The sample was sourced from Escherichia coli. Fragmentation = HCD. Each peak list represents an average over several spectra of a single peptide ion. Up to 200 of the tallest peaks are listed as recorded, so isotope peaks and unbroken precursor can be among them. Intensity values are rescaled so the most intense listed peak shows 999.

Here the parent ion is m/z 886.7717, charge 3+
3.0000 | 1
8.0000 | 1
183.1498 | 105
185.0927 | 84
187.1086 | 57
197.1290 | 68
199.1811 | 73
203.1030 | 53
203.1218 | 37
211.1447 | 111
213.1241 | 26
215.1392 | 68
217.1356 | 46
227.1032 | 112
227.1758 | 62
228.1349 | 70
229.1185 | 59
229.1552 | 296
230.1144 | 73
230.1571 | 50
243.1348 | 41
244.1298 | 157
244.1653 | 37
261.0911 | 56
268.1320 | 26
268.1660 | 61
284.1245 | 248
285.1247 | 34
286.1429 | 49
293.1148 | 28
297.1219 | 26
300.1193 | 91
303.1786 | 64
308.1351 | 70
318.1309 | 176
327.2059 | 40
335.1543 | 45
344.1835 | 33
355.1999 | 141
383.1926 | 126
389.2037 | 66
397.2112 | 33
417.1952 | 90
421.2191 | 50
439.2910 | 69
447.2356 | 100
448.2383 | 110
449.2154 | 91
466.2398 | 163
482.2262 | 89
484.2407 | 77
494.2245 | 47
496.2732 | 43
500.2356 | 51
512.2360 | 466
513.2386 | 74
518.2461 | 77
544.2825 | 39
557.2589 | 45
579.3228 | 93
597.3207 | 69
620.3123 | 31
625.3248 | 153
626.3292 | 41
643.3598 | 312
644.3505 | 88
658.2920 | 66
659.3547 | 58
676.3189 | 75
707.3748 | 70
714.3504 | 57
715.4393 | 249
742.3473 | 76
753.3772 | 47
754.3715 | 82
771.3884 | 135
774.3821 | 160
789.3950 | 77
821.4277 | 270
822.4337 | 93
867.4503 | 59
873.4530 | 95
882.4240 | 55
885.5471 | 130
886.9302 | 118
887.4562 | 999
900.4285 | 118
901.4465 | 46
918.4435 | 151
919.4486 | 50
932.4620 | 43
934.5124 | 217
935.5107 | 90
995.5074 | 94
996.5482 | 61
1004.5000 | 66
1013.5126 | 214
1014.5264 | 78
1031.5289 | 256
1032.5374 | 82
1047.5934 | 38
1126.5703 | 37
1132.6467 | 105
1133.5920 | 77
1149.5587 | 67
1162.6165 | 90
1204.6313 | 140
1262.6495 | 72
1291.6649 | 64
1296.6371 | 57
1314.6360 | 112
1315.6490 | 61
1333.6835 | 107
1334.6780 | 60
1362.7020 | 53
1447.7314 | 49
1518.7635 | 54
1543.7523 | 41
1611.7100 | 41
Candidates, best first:
1. YGLSAQSSLSSSQAEDILNQLYQR - high
Calculated monoisotopic mass: 2657.2933 Da | Matched intensity: 14% | Bond coverage: 12 of 23
Matched peaks: 303.1786 y2 +QR; 466.2398 y3 +Y; 579.3228 y4 +L; 707.3748 y5 +Q; 821.4277 y6 +N; 934.5124 y7 +L; 1047.5934 y8 +I; 1162.6165 y9 +D; 1291.6649 y10 +E; 1362.7020 y11 +A; 789.3950 y13++ +SQ; 620.3123 b6; 1611.7100 b16; 449.2154 y3-NH3; 822.4337 y6 isotope; 935.5107 y7 isotope